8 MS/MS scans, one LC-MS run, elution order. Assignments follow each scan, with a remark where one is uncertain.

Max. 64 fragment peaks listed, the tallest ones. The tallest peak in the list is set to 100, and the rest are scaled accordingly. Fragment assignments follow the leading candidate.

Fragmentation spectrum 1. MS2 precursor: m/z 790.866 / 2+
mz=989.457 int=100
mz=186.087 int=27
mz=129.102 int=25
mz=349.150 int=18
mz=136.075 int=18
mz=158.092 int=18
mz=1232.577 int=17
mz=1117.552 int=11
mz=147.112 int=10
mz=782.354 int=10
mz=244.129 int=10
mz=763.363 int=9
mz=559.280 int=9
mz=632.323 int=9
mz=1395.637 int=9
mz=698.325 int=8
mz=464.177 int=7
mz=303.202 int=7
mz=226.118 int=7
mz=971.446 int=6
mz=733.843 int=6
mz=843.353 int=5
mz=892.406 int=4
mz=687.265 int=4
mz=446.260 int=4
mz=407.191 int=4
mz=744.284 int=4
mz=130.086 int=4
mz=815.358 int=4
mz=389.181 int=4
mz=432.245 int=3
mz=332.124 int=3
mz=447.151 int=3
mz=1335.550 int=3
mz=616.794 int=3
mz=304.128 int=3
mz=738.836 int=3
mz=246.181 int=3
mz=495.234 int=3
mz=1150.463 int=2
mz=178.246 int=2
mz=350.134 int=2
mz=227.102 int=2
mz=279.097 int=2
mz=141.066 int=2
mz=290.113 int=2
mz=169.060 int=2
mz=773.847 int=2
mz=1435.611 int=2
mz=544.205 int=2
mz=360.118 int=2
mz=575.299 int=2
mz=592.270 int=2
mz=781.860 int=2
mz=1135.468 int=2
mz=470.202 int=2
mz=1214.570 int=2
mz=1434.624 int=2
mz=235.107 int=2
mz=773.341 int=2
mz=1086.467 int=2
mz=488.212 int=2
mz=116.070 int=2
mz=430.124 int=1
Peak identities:
147.112 → y1
246.181 → y2
303.202 → y3
446.260 → y4
575.299 → y5
632.323 → y6
763.363 → y7
892.406 → y8
989.457 → y9
495.234 → y9(2+)
1117.552 → y10
559.280 → y10(2+)
1232.577 → y11
616.794 → y11(2+)
1395.637 → y12
698.325 → y12(2+)
733.843 → y13(2+)
186.087 → b2
349.150 → b3
464.177 → b4
592.270 → b5
1135.468 → b10
1335.550 → b12
1434.624 → b13
129.102 → y1-H2O
130.086 → y1-NH3
971.446 → y9-H2O
1214.570 → y11-H2O
169.060 → b2-NH3
332.124 → b3-NH3
447.151 → b4-NH3
158.092 → a2
781.860 → prec-H2O(2+)
782.354 → prec-NH3(2+)
227.102 → int. PE
235.107 → int. AY
244.129 → int. DK
279.097 → int. YD
350.134 → int. AYD
407.191 → int. YDK
544.205 → int. PEMGE
687.265 → int. PEMGEE(+14.02)
136.075 → imm(Y)
Proposed peptide: NAYDKPEMGEE(+14.02)GVK
Chance of being right: 0.85
Alternative assignments: n/a
Modified residues: methylation on E11
Matched intensity: 88%
Bonds covered: 13 of 13
Residues whose order the peaks leave open: none

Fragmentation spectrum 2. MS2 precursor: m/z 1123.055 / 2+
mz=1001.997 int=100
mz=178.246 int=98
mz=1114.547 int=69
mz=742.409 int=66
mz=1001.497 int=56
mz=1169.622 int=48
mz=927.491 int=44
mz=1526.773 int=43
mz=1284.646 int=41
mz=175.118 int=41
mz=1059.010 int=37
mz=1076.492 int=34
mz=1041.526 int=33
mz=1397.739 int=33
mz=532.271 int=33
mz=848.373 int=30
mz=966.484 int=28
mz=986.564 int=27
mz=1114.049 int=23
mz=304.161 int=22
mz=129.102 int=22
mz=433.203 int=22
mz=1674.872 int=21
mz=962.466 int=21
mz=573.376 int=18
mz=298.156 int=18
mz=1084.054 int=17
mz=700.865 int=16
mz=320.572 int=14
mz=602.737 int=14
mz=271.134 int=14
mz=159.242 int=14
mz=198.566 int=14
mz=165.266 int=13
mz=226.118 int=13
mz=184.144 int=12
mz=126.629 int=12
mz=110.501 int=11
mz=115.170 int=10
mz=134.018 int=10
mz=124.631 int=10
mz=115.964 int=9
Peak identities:
175.118 → y1
304.161 → y2
433.203 → y3
532.271 → y4
742.409 → y6
927.491 → y8
1041.526 → y9
1169.622 → y10
1284.646 → y11
1397.739 → y12
1526.773 → y13
1001.497 → y18(2+)
1059.010 → y19(2+)
848.373 → b8
1076.492 → b10
226.118 → b2-H2O
962.466 → b18-H2O(2+)
1114.049 → prec-H2O(2+)
1114.547 → prec-NH3(2+)
1001.997 → y18(2+) isotope
Proposed peptide: KN(+0.98)AAGEFELDKNGQPIVEER
Chance of being right: 0.85
Alternative assignments: n/a
Modified residues: deamidation on N2
Matched intensity: 66%
Bonds covered: 13 of 19
Residues whose order the peaks leave open: A3-F7, G13-Q14, P15-I16

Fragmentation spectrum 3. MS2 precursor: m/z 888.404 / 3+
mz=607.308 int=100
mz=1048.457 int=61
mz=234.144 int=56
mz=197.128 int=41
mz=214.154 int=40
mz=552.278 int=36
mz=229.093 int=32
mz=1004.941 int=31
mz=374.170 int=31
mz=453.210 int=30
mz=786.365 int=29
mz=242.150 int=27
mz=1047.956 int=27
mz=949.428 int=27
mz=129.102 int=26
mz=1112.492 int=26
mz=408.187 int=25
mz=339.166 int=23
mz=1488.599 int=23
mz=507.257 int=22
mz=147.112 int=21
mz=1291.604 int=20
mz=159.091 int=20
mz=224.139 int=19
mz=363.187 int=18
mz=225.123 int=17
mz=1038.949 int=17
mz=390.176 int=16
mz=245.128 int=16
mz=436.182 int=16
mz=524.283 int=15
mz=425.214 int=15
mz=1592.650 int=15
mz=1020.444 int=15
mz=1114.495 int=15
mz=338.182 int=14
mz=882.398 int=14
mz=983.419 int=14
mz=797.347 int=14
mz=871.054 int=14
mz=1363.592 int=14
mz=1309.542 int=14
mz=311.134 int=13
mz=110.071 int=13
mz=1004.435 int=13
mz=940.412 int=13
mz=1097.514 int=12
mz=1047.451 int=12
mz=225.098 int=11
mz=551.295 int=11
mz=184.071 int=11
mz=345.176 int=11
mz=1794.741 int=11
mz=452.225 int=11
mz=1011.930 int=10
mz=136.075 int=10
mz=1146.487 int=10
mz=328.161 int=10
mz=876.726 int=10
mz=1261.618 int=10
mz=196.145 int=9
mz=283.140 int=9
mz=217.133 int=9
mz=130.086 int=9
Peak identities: none
Proposed peptide: not identified

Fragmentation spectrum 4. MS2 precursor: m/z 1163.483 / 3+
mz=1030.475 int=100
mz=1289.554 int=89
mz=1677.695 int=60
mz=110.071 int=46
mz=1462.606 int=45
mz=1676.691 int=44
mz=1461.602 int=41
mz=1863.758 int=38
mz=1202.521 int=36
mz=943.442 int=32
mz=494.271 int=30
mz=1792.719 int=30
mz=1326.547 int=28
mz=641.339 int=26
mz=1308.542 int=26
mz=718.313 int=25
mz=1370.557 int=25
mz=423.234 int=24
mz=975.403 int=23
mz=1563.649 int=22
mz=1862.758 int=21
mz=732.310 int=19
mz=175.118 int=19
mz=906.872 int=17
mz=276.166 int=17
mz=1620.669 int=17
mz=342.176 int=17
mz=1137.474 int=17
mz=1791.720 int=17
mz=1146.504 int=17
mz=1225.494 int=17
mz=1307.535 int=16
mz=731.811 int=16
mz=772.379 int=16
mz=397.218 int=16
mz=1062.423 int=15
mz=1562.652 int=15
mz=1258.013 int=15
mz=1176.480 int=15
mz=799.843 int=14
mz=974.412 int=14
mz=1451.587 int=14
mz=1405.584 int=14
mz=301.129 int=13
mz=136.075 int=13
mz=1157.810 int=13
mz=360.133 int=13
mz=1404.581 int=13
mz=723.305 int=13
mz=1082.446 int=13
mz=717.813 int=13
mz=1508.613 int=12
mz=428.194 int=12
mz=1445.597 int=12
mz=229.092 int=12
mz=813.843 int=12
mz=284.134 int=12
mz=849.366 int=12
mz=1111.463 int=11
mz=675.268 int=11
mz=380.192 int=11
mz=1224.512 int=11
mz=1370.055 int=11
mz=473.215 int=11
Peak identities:
175.118 → y1
276.166 → y2
423.234 → y3
494.271 → y4
641.339 → y5
772.379 → y6
943.442 → y8
1030.475 → y9
1082.446 → y21(2+)
1176.480 → y23(2+)
1258.013 → y24(2+)
1326.547 → y25(2+)
1370.055 → y26(2+)
1451.587 → y27(2+)
1508.613 → y28(2+)
342.176 → b4
473.215 → b5
974.412 → b9
1137.474 → b10
1224.512 → b11
1462.606 → b13
731.811 → b13(2+)
732.310 → b7-H2O
1307.535 → b12-H2O
1445.597 → b13-NH3
1157.810 → prec-NH3(3+)
229.092 → int. GGN
301.129 → int. HY
360.133 → int. NMN
110.071 → imm(H)
136.075 → imm(Y)
1308.542 → b12-H2O isotope
1370.557 → y26(2+) isotope
Proposed peptide: IGGNMNYSHYSTHAANGGNGKSSDSGNMFAFTR with a calcium ion in place of two protons (+37.947 Da) (unlocalised)
Chance of being right: 0.90
Alternative assignments: n/a
Protein: SusC/RagA family protein (CTM62_06675, A0A2D3L772)

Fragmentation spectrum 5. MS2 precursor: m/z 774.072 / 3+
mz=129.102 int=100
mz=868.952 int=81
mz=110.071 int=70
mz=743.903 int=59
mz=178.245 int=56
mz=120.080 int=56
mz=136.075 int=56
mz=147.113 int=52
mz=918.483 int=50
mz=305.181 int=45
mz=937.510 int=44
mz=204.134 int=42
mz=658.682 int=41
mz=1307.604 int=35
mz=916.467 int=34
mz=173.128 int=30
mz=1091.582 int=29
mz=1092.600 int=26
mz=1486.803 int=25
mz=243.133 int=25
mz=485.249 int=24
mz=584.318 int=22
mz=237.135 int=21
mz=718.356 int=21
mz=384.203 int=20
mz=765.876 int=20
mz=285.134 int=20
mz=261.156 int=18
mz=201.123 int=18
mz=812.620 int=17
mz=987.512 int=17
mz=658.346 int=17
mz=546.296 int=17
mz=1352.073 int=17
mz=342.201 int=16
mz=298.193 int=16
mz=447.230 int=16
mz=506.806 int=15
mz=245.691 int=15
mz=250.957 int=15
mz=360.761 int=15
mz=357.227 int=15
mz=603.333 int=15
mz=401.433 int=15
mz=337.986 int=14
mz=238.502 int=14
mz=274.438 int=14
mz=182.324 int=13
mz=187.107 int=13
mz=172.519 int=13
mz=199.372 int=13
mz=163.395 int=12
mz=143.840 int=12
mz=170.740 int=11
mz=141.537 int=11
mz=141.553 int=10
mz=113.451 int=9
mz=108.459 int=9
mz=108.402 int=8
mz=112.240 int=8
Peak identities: none
Proposed peptide: unassigned

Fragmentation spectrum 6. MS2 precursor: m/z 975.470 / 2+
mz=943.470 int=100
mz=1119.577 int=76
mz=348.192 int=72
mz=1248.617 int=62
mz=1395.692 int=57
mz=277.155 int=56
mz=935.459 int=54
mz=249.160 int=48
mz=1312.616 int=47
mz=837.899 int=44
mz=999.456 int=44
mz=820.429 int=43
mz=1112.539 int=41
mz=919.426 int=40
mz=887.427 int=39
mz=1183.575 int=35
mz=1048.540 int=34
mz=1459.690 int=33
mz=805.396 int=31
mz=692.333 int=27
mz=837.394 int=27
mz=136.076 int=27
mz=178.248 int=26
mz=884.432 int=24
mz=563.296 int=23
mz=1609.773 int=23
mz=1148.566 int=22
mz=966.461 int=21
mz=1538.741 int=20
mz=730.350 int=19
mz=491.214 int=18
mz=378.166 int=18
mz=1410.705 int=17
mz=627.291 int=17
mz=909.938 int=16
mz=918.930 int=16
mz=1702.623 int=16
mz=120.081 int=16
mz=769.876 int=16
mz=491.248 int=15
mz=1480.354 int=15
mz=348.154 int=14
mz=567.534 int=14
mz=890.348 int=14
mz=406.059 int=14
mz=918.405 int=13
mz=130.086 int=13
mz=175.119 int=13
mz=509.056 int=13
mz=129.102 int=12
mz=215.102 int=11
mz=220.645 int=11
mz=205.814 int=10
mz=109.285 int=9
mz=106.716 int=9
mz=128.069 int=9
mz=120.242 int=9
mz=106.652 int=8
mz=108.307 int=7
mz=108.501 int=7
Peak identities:
175.119 → y1
627.291 → y5
884.432 → y7
999.456 → y8
1112.539 → y9
1183.575 → y10
1312.616 → y11
1459.690 → y12
730.350 → y12(2+)
837.394 → y14(2+)
918.930 → y15(2+)
277.155 → b2
348.192 → b3
491.248 → b4
563.296 → y5-CH4SO
692.333 → y6-CH4SO
820.429 → y7-CH4SO
935.459 → y8-CH4SO
1048.540 → y9-CH4SO
1119.577 → y10-CH4SO
1248.617 → y11-CH4SO
1395.692 → y12-CH4SO
1538.741 → y13-CH4SO
805.396 → y14-CH4SO(2+)
249.160 → a2
943.470 → prec-CH4SO(2+)
966.461 → prec-H2O(2+)
348.154 → int. FEA
378.166 → int. YAE(+14.02)
491.214 → int. AE(+14.02)FE
120.081 → imm(F)
136.076 → imm(Y)
837.899 → y14(2+) isotope
Proposed peptide: IYAE(+14.02)FEALDKEYAAM(+15.99)R
Chance of being right: 0.90
Alternative assignments: n/a
Modified residues: methylation on E4 and oxidation on M15
Matched intensity: 74%
Bonds covered: 11 of 15
Residues whose order the peaks leave open: K10-E11, Y12-M15

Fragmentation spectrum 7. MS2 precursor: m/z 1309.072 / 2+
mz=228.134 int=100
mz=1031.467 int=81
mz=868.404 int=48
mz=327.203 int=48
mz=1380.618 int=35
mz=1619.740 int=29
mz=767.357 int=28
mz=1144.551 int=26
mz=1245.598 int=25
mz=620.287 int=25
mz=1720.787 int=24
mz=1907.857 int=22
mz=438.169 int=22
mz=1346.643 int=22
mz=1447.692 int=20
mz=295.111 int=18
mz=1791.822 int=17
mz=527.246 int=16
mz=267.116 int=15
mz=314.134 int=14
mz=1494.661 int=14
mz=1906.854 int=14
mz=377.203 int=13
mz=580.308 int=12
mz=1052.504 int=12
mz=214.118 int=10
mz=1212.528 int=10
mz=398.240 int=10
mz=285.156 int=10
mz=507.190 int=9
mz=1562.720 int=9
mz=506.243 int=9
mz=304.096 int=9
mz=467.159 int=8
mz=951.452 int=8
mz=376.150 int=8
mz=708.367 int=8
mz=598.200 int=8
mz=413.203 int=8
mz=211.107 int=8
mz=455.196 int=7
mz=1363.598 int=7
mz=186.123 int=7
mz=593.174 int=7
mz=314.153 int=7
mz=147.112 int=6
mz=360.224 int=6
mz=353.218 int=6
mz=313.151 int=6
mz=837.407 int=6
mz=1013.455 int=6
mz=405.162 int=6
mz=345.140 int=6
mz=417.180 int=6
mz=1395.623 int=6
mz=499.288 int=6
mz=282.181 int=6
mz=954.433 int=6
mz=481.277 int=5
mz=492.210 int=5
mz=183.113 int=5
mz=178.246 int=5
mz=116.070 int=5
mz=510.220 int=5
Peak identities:
147.112 → y1
360.224 → y3
580.308 → y5
708.367 → y6
837.407 → y7
951.452 → y8
1052.504 → y9
1212.528 → y10
1380.618 → y12
1494.661 → y13
1906.854 → y17
295.111 → b2
438.169 → b3
598.200 → b4
1363.598 → y12-NH3
267.116 → a2
314.134 → int. PTD
345.140 → int. TNE
413.203 → int. PTDV
417.180 → int. E(+14.02)C(+57.02)L
467.159 → int. YE(+14.02)C(+57.02)
527.246 → int. PTDVN
1907.857 → y17 isotope
Proposed peptide: MYE(+14.02)C(+57.02)LPTDVNPAC(+57.02)TNEQGYNVK
Chance of being right: 0.90
Alternative assignments: n/a
Modified residues: methylation on E3, carbamidomethylation on C4 and carbamidomethylation on C13
Matched intensity: 29%
Bonds covered: 14 of 21
Residues whose order the peaks leave open: M1-Y2, P6-V9, P11-A12, G18-Y19, N20-V21

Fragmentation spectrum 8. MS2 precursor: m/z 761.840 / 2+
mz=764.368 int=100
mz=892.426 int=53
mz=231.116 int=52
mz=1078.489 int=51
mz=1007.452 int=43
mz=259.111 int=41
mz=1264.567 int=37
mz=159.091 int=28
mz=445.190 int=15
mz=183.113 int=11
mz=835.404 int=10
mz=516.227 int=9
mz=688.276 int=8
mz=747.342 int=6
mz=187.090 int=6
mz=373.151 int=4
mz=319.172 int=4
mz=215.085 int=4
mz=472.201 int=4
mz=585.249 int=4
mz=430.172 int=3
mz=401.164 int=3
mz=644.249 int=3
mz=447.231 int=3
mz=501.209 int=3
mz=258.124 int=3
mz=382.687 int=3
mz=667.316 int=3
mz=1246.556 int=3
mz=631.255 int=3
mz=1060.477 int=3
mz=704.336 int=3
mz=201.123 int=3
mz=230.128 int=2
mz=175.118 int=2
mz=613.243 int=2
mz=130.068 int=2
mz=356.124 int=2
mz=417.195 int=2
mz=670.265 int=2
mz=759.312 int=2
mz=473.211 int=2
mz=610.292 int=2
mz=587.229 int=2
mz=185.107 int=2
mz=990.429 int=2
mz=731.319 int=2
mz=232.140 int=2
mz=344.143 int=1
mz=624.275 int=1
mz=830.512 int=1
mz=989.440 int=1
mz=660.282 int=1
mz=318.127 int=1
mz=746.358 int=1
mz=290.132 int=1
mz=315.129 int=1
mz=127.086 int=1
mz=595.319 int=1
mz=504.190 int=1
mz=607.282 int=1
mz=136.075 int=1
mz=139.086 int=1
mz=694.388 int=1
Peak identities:
175.118 → y1
232.140 → y2
319.172 → y3
447.231 → y4
610.292 → y5
667.316 → y6
764.368 → y7
382.687 → y7(2+)
835.404 → y8
892.426 → y9
1007.452 → y10
1078.489 → y11
1264.567 → y12
259.111 → b2
445.190 → b3
516.227 → b4
631.255 → b5
688.276 → b6
759.312 → b7
746.358 → y7-H2O
747.342 → y7-NH3
989.440 → y10-H2O
990.429 → y10-NH3
1060.477 → y11-H2O
1246.556 → y12-H2O
624.275 → y12-NH3(2+)
613.243 → b5-H2O
670.265 → b6-H2O
231.116 → a2
417.195 → a3
660.282 → a6
731.319 → a7
230.128 → int. WA-CO
258.124 → int. WA
290.132 → int. MW-CO
315.129 → int. ADGA
318.127 → int. MW
373.151 → int. WAD
430.172 → int. WADG
504.190 → int. MWAD
136.075 → imm(Y)
159.091 → imm(W)
Proposed peptide: (+26.02)-TMWADGAPGYQSGR
Chance of being right: 0.80
Alternative assignments: n/a

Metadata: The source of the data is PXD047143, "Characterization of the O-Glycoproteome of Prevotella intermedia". Origin (species): Prevotella intermedia ATCC 25611 = DSM 20706. Sample details: strain: ATCC 25611. Protein cleavage by trypsin. The instrument was Orbitrap Fusion Lumos.